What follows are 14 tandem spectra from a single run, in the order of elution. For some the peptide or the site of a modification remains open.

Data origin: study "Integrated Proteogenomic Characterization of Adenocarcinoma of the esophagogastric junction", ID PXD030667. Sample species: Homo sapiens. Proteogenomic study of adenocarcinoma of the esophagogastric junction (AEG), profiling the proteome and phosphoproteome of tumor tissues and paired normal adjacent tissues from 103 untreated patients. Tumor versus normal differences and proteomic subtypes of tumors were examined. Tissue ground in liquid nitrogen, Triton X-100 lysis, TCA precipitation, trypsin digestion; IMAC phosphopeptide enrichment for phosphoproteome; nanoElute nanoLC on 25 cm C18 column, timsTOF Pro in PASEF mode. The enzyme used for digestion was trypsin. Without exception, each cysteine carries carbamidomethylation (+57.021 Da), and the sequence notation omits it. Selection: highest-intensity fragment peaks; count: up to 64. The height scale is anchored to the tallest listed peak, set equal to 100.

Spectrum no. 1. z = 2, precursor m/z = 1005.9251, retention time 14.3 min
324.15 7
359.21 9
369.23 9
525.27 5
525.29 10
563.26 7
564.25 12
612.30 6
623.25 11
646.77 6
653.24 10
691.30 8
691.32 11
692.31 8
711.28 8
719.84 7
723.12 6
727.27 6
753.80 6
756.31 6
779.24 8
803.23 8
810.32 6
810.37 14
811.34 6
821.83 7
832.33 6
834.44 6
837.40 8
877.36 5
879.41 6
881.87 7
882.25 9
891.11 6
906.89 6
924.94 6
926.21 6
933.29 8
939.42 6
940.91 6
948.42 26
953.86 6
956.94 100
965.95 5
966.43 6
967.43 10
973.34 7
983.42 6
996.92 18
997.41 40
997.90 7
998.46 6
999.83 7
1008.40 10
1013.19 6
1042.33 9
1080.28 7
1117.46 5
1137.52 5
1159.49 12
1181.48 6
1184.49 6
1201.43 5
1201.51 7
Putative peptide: [-17.0265]-QSLGHGQHGSGSGQSPS[+79.9663]PSR
Estimated confidence: tentative
Close rivals: [-17.0265]-QSLGHGQHGSGSGQSPSPS[+79.9663]R - speculative
The peaks do not settle the modification site.
Annotated peaks for the first candidate: 525.29 y5-H3PO4, 563.26 b6, 612.30 y6-H3PO4, 623.25 y5, 691.32 b7, 810.37 b8-H2O, 811.34 b8-NH3, 821.83 y16^2+, 877.36 y8-H2O, 906.89 y18^2+, 956.94 parent-H3PO4^2+, 996.92 parent-H2O^2+, 997.41 parent-NH3^2+

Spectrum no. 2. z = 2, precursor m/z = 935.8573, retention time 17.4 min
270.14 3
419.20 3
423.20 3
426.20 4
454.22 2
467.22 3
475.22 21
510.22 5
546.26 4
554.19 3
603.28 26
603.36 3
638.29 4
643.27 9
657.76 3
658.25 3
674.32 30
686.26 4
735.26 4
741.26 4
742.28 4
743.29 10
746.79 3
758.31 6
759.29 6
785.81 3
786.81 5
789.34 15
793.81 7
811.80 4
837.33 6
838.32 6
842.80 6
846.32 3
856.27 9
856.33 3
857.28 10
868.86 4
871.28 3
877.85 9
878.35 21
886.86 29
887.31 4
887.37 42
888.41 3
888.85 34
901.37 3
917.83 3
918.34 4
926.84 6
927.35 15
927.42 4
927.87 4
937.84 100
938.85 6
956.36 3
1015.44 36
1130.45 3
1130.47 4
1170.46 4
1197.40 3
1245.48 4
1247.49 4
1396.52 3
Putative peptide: VSTNGS[+79.9663]DDPEDAGAGENR
Estimated confidence: firm
Close rivals: n/a
Share of listed intensity explained: 50%
Annotated peaks: 270.14 b3-H2O, 475.22 y4, 546.26 y5, 603.28 y6, 643.27 b7-H3PO4, 657.76 y13-H3PO4^2+, 674.32 y7, 686.26 y14-H3PO4^2+, 735.26 y14^2+, 743.29 y15-H3PO4^2+, 789.34 y8, 793.81 y16-H3PO4^2+, 837.33 y17-H3PO4^2+, 842.80 y16^2+, 856.27 b8, 886.86 parent-H3PO4^2+, 887.37 parent-H3PO4^2+ iso1, 901.37 y9-NH3, 926.84 parent-H2O^2+, 927.35 parent-NH3^2+, 1015.44 y10, 1130.47 y11, 1170.46 b12-H3PO4, 1197.40 b11, 1245.48 y12

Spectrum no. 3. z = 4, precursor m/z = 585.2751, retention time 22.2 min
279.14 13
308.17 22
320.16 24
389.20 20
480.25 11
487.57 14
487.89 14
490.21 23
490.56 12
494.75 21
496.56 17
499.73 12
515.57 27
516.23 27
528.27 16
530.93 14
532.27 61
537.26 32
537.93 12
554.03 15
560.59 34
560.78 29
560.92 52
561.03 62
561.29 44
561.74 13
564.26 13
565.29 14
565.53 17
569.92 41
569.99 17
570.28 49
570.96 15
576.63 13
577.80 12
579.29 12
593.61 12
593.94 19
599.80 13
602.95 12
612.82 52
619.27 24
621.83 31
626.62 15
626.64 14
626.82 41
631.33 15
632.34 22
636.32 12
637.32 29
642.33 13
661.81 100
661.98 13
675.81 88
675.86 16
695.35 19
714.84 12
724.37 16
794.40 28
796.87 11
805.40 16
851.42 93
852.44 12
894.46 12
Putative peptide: SSRPIRDS[+79.9663]SGNLHGYVAEGGAK
Estimated confidence: speculative
Close rivals: S[+79.9663]SRPIRDSSGNLHGYVAEGGAK - speculative; SS[+79.9663]RPIRDSSGNLHGYVAEGGAK - speculative; SSRPIRDSS[+79.9663]GNLHGYVAEGGAK - speculative
The peaks do not settle the modification site.
Annotated peaks for the first candidate: 308.17 internal LHG, 320.16 internal GYV, 389.20 y8-NH3^2+, 490.21 b8^2+, 494.75 y10^2+, 496.56 b13^3+, 515.57 b14^3+, 532.27 y6, 560.78 parent-H3PO4^4+, 561.03 parent-H3PO4^4+ iso1, 561.29 parent-H3PO4^4+ iso2, 569.92 b15^3+, 570.28 b11-H3PO4^2+, 599.80 y12-NH3^2+, 602.95 b16^3+, 619.27 b11^2+, 626.62 b17^3+, 626.82 b12-H3PO4^2+, 631.33 y7, 675.81 b12^2+, 695.35 b13-H3PO4^2+, 714.84 y15-H3PO4^2+, 794.40 y8, 805.40 b15-H3PO4^2+, 851.42 y9

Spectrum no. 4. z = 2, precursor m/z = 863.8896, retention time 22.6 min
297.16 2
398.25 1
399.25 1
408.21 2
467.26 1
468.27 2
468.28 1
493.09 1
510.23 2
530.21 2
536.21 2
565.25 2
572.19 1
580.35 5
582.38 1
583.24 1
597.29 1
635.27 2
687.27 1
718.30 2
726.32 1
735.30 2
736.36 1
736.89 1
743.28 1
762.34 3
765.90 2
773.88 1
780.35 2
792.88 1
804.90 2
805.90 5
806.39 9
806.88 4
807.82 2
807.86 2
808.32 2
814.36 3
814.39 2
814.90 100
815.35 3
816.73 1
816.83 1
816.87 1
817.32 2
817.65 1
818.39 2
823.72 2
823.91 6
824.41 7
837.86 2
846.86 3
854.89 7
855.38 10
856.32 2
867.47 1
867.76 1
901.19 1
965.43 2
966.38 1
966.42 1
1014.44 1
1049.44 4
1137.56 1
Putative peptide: RLQS[+79.9663]IGTENTEENR
Estimated confidence: good
Close rivals: n/a
Share of listed intensity explained: 57%
Annotated peaks: 398.25 b3, 467.26 b4-H3PO4, 530.21 y4-NH3, 565.25 b4, 580.35 b5-H3PO4, 762.34 y6, 814.90 parent-H3PO4^2+, 818.39 b7-H2O, 854.89 parent-H2O^2+, 855.38 parent-NH3^2+, 867.47 b8-H3PO4, 965.43 b8, 1049.44 y9

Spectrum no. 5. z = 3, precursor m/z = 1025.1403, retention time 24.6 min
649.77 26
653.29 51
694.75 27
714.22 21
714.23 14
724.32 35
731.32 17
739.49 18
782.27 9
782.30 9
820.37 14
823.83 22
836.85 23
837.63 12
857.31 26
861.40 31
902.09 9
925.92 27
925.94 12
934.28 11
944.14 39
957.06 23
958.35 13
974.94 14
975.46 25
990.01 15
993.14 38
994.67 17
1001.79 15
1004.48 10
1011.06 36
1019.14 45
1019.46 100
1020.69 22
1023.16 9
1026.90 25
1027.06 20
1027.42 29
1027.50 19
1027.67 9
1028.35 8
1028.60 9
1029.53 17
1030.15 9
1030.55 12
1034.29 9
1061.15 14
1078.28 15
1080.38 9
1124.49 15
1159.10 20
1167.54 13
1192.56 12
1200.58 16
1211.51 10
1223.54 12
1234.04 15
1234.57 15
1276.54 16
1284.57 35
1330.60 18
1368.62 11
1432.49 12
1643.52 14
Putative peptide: EHASIDAQSGAGVPNPSTSAS[+79.9663]PKKS[+79.9663]PPPAK
Estimated confidence: tentative
Close rivals: EHASIDAQSGAGVPNPSTS[+79.9663]ASPKKS[+79.9663]PPPAK - speculative; EHASIDAQSGAGVPNPS[+79.9663]TSASPKKS[+79.9663]PPPAK - speculative
The peaks do not settle the modification site.
Annotated peaks for the first candidate: 653.29 b6, 724.32 b7, 820.37 y15^2+, 925.92 y17^2+, 975.46 y18^2+, 1019.14 parent-H2O^3+, 1019.46 parent-NH3^3+, 1029.53 y9, 1124.49 b12, 1223.54 b13, 1234.04 b25-H3PO4^2+, 1368.62 y27^2+

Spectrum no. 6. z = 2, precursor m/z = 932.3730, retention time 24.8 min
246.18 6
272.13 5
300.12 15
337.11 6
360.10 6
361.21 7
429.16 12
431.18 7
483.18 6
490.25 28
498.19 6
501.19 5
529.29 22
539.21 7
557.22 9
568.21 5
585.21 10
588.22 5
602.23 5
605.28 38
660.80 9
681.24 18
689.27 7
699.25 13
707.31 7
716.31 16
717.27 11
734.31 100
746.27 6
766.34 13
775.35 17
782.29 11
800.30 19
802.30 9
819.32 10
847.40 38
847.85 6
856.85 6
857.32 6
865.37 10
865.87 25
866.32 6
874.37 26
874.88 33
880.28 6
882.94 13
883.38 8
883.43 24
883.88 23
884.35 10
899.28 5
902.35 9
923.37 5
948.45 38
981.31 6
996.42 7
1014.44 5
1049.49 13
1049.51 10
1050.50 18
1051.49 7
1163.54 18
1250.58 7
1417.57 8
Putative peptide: ESTES[+79.9663]SNTTIEDEDVK
Estimated confidence: fair
Close rivals: ESTESS[+79.9663]NTTIEDEDVK - speculative
The peaks do not settle the modification site.
Annotated peaks for the first candidate: 300.12 b3-H2O, 360.10 internal DED, 361.21 y3, 429.16 b4-H2O, 490.25 y4, 605.28 y5, 716.31 y6-H2O, 717.27 b7-H3PO4, 734.31 y6, 775.35 y14-H3PO4^2+, 847.40 y7, 883.38 parent-H3PO4^2+, 923.37 parent-H2O^2+, 948.45 y8, 1163.54 y10, 1417.57 y12

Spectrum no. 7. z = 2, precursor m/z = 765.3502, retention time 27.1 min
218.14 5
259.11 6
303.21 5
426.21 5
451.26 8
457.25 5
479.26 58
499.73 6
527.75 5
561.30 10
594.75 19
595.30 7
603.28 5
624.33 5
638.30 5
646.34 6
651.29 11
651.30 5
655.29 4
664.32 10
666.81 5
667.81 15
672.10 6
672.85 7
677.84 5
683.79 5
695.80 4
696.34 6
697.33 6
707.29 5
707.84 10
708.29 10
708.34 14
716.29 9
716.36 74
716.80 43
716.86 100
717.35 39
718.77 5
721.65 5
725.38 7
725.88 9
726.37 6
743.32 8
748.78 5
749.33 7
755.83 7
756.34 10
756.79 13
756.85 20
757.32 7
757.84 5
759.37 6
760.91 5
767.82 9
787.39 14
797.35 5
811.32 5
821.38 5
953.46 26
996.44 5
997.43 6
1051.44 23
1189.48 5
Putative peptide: DLLHPS[+79.9663]PEEEKR
Estimated confidence: firm
Close rivals: n/a
Share of listed intensity explained: 52%
Annotated peaks: 303.21 y2, 451.26 a4, 479.26 b4, 561.30 y4, 594.75 y9^2+, 651.30 y10^2+, 707.84 y11^2+, 708.34 y11^2+ iso1, 716.36 parent-H3PO4^2+, 716.86 parent-H3PO4^2+ iso1, 743.32 b6, 756.34 parent-H2O^2+, 756.85 parent-NH3^2+, 787.39 y6, 953.46 y8-H3PO4, 1051.44 y8

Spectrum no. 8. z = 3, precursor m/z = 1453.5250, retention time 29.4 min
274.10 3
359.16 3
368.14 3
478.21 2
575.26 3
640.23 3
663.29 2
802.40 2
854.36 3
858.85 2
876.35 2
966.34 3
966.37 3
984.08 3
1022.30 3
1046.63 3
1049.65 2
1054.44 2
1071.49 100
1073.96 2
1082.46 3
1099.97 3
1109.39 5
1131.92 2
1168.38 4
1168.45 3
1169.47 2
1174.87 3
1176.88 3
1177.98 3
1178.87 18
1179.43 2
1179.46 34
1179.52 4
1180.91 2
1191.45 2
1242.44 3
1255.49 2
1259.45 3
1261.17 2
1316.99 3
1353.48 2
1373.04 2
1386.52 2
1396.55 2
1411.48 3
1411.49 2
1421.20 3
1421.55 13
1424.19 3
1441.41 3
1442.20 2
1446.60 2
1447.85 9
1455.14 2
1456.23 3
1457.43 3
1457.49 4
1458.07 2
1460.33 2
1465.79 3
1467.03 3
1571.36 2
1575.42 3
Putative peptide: KDDS[+79.9663]QSLADDSGKEEEDAECIDDDEEDEEDEEEDSEK
Estimated confidence: speculative
Close rivals: KDDSQS[+79.9663]LADDSGKEEEDAECIDDDEEDEEDEEEDSEK - speculative; KDDSQSLADDS[+79.9663]GKEEEDAECIDDDEEDEEDEEEDSEK - speculative
The peaks do not settle the modification site.
Annotated peaks for the first candidate: 359.16 b3, 478.21 y4, 858.85 b16-H3PO4^2+, 1109.39 y9, 1242.44 b11, 1259.45 b22^2+, 1316.99 b23^2+, 1353.48 y11, 1447.85 parent-NH3^3+, 1457.49 y24-H2O^2+

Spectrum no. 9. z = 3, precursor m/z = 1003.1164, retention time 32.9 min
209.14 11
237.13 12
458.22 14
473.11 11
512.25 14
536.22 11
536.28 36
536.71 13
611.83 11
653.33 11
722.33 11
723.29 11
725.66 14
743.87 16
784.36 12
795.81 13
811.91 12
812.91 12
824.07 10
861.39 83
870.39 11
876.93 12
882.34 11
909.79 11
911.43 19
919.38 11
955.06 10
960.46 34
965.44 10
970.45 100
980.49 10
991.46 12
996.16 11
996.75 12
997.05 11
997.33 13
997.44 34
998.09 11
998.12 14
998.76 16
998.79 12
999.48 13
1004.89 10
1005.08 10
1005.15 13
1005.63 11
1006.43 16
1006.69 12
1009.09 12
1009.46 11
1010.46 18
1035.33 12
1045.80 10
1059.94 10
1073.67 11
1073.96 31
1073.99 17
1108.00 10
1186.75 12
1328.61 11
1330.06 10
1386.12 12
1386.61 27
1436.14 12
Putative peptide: HVIADQEVMETNRVES[+79.9663]VEPSENEASK
Estimated confidence: fair
Close rivals: HVIADQEVMET[+79.9663]NRVESVEPSENEASK - speculative
The peaks do not settle the modification site.
Annotated peaks for the first candidate: 209.14 a2, 237.13 b2, 512.25 b9^2+, 536.28 b5, 811.91 b14^2+, 861.39 y8, 960.46 b17-H3PO4^2+, 970.45 parent-H3PO4^3+, 997.44 parent-NH3^3+, 1009.46 b17^2+, 1073.99 b18^2+, 1108.00 y19^2+, 1386.12 y24^2+, 1386.61 y24^2+ iso1

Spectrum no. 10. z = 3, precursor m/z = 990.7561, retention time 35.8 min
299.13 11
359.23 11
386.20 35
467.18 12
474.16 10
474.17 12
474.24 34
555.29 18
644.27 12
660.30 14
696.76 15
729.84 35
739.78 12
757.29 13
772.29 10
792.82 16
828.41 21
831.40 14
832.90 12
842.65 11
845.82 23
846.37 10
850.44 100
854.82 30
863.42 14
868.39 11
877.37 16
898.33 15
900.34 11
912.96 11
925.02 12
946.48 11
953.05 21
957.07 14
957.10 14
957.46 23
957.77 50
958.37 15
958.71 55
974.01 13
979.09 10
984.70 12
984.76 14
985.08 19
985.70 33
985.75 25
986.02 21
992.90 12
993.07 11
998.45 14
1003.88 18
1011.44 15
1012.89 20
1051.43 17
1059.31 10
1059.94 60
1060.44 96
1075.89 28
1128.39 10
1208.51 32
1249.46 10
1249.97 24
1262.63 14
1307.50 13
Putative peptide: RSSSNES[+79.9663]FSSNQSTESTQDEETLALR
Estimated confidence: speculative
Close rivals: RSSS[+79.9663]NESFSSNQSTESTQDEETLALR - speculative; RSS[+79.9663]SNESFSSNQSTESTQDEETLALR - speculative; RS[+79.9663]SSNESFSSNQSTESTQDEETLALR - speculative
The peaks do not settle the modification site.
Annotated peaks for the first candidate: 359.23 y3, 739.78 b13^2+, 845.82 b15-H2O^2+, 854.82 b15^2+, 877.37 b8-H3PO4, 898.33 b16^2+, 946.48 y8, 984.76 parent-H2O^3+, 985.08 parent-NH3^3+, 998.45 y18^2+, 1003.88 b18-H2O^2+, 1012.89 b18^2+, 1051.43 b10-H3PO4, 1249.97 b22^2+, 1262.63 y11

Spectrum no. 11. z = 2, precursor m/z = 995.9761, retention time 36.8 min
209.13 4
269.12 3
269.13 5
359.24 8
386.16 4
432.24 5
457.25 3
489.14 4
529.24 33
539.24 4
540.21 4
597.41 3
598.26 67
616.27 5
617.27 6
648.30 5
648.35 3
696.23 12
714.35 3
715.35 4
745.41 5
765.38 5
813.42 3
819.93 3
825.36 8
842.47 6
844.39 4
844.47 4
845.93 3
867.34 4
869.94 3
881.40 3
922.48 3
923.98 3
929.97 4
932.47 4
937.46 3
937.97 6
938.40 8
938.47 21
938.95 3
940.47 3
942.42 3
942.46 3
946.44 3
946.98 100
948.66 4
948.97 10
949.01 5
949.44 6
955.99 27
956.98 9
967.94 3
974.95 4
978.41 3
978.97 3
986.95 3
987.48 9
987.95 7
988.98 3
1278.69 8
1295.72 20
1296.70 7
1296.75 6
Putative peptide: REQDS[+79.9663]PPMKPSALDAIR
Estimated confidence: good
Close rivals: n/a
Share of listed intensity explained: 53%
Annotated peaks: 269.13 b2-NH3, 359.24 y3, 457.25 y4-NH3, 529.24 b4, 598.26 b5-H3PO4, 648.35 y12^2+, 696.23 b5, 745.41 y7, 842.47 y8, 844.39 y15-H2O^2+, 946.98 parent-H3PO4^2+, 986.95 parent-H2O^2+, 987.48 parent-NH3^2+, 1278.69 y12-NH3, 1295.72 y12

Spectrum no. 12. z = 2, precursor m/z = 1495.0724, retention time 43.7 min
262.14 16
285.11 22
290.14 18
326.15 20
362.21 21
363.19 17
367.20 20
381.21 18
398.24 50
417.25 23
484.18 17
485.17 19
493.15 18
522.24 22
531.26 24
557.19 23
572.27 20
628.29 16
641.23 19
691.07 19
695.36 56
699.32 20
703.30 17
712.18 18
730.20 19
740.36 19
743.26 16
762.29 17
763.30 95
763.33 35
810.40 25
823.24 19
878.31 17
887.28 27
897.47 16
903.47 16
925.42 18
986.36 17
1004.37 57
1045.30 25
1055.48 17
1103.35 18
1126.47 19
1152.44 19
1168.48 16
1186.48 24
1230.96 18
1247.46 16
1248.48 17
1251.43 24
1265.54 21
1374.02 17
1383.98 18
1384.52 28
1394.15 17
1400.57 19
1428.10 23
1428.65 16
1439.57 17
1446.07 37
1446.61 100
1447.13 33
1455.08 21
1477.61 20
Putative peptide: KPATPAEDDEDDDIDLFGS[+79.9663]DNEEEDK
Estimated confidence: good
Close rivals: n/a
Share of listed intensity explained: 28%
Annotated peaks: 262.14 y2, 381.21 b4-NH3, 398.24 b4, 695.36 b7, 763.30 y6, 810.40 b8, 925.42 b9, 1004.37 y9-H3PO4, 1152.44 b11-NH3, 1186.48 b22-H3PO4^2+, 1247.46 y22-H3PO4^2+, 1446.07 parent-H3PO4^2+

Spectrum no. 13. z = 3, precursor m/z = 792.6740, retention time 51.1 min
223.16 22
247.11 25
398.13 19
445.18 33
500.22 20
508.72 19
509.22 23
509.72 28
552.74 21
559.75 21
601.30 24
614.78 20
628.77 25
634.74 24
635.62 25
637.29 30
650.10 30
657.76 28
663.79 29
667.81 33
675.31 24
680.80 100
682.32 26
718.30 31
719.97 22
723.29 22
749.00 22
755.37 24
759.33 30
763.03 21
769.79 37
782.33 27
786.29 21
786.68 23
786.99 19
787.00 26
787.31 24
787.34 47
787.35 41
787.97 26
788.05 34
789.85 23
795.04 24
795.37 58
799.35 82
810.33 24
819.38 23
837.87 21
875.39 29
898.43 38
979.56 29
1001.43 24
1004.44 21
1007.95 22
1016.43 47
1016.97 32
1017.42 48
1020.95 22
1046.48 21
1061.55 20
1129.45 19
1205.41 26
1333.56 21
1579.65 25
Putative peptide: RSS[+79.9663]FLQVFNNSPDESSYYR
Estimated confidence: tentative
Close rivals: RS[+79.9663]SFLQVFNNSPDESSYYR - tentative
The peaks do not settle the modification site.
Annotated peaks for the first candidate: 508.72 y8^2+, 628.77 b10-NH3^2+, 637.29 b10^2+, 657.76 y11-NH3^2+, 675.31 y5, 680.80 b11^2+, 782.33 b6-NH3, 786.68 parent-H2O^3+, 787.00 parent-NH3^3+, 787.34 y6-NH3, 799.35 b6, 898.43 b7, 1016.43 y8, 1061.55 b9-H3PO4

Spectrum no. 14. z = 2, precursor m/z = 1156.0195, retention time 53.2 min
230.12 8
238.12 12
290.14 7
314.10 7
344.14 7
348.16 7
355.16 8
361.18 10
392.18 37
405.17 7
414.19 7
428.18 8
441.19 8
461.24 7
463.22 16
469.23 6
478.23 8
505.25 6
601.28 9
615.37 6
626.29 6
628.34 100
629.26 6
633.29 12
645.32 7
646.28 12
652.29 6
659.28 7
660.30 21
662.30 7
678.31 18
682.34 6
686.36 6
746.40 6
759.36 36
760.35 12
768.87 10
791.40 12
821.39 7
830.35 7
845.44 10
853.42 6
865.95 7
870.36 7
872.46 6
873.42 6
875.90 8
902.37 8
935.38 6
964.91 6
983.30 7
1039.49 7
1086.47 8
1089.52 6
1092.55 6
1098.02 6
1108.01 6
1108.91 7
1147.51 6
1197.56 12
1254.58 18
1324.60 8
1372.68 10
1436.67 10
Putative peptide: DLYANTVLS[+79.9663]GGTTM[+15.9949]YPGIADR
Estimated confidence: firm
Close rivals: n/a
Share of listed intensity explained: 51%
Annotated peaks: 361.18 y3, 392.18 b3, 463.22 b4, 628.34 y6, 660.30 b6-H2O, 662.30 y13-H3PO4^2+, 678.31 b6, 759.36 b7-H2O, 760.35 b7-NH3, 791.40 y7, 872.46 b8-H2O, 873.42 b8-NH3, 875.90 y17-H3PO4^2+, 1039.49 y9, 1089.52 y20-H2O^2+, 1147.51 parent-NH3^2+, 1197.56 y11, 1254.58 y12, 1436.67 y14-H3PO4